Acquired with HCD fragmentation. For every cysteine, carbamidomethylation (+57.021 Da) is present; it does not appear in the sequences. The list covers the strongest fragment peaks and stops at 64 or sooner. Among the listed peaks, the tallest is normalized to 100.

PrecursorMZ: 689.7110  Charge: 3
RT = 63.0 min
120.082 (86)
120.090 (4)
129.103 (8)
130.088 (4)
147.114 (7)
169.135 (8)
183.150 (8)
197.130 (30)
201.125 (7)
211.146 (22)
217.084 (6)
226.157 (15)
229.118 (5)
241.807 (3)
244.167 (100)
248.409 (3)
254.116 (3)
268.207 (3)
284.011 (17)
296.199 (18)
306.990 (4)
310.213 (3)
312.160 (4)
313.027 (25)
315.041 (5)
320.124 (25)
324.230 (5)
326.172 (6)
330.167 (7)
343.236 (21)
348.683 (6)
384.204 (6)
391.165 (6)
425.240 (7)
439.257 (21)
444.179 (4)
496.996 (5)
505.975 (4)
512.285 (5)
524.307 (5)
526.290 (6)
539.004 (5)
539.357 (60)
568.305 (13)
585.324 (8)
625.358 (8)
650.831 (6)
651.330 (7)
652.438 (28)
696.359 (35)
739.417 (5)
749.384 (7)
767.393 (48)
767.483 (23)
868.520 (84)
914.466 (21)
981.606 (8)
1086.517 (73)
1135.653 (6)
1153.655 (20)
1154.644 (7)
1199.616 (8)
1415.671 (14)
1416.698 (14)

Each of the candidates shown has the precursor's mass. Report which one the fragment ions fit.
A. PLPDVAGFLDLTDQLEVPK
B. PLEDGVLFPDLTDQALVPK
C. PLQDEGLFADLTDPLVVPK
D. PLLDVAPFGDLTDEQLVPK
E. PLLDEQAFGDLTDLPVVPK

E; PLLDEQAFGDLTDLPVVPK.

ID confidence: confident, 99%
Peak identities: 120.08 = imm F, 129.10 = y1-H2O, 130.09 = y1-NH3, 147.11 = y1, 169.14 = int(PV-CO), 183.15 = a2, 197.13 = int(PV), 201.13 = int(LD-CO), 211.15 = b2, 217.08 = int(TD), 226.16 = y2-H2O, 229.12 = int(LD), 244.17 = y2, 296.20 = int(PVV), 310.21 = int(LPV), 312.16 = int(DLT-H2O), 320.12 = int(FGD), 324.23 = b3, 326.17 = int(DLP), 330.17 = int(DLT), 343.24 = y3, 391.17 = int(AFGD), 425.24 = int(DLPV), 439.26 = b4, 444.18 = int(DEQA), 539.36 = y5, 568.31 = b5, 652.44 = y6, 696.36 = b6, 749.38 = b7-H2O, 767.39 = b7, 868.52 = y8, 914.47 = b8, 981.61 = y9, 1086.52 = b10, 1135.65 = y11-H2O, 1153.66 = y11, 1415.67 = b13